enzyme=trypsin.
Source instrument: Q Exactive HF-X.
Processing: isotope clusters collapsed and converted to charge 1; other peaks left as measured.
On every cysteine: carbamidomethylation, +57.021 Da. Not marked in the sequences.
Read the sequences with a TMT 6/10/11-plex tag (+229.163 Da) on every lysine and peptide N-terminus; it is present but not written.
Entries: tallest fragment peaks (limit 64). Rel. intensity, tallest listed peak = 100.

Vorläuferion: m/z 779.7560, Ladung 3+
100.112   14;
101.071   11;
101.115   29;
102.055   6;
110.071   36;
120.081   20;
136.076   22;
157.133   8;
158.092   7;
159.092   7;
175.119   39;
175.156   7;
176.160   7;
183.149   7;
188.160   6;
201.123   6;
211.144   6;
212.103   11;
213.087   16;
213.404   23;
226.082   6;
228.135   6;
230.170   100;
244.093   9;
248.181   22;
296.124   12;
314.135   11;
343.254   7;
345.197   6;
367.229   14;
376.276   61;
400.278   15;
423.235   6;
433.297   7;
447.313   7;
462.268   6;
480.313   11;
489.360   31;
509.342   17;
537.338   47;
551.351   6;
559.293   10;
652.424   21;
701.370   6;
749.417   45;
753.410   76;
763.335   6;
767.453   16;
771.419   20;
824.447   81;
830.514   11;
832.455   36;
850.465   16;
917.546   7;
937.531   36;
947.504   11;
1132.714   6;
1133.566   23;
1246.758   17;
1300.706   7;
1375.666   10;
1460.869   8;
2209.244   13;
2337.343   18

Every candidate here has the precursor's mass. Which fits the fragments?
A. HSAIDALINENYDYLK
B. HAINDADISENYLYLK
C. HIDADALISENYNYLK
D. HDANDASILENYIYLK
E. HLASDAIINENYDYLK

Pick E, HLASDAIINENYDYLK. Totals of matched b and y ions: 8 for A, 5 for B, 5 for C, 4 for D and 10 for E.

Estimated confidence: 0.99
Interpreted peaks:
  102.055 imm(E)
  110.071 imm(H)
  136.076 imm(Y)
  230.170 tag ion
  367.229 b1
  376.276 y1
  480.313 b2
  489.360 y2
  551.351 b3
  652.424 y3
  753.410 b5
  767.453 y4
  824.447 b6
  937.531 b7